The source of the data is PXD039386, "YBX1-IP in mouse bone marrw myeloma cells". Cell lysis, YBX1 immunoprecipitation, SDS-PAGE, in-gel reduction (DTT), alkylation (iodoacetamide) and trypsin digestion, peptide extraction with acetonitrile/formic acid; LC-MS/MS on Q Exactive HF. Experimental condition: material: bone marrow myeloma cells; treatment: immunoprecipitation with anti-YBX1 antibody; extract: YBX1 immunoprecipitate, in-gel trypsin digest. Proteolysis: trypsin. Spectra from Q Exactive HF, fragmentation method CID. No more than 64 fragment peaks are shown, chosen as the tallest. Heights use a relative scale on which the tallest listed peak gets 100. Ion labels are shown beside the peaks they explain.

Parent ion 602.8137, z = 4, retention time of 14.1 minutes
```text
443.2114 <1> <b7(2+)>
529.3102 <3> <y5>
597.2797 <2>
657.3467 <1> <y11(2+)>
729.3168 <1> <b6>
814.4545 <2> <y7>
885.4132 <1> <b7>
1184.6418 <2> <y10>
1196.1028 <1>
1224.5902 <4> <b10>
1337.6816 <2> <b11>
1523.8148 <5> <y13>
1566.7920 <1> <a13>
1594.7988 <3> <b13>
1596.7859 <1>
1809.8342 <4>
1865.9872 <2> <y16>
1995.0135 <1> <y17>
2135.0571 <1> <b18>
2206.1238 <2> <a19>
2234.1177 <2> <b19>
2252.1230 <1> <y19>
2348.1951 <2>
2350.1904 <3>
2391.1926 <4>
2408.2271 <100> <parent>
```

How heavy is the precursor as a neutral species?
With 1.00728 as the proton mass, (m/z − 1.00728) × 4 = 2407.226 Da.

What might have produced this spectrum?
- RQEEGERPIELQEERPSAVR: 99%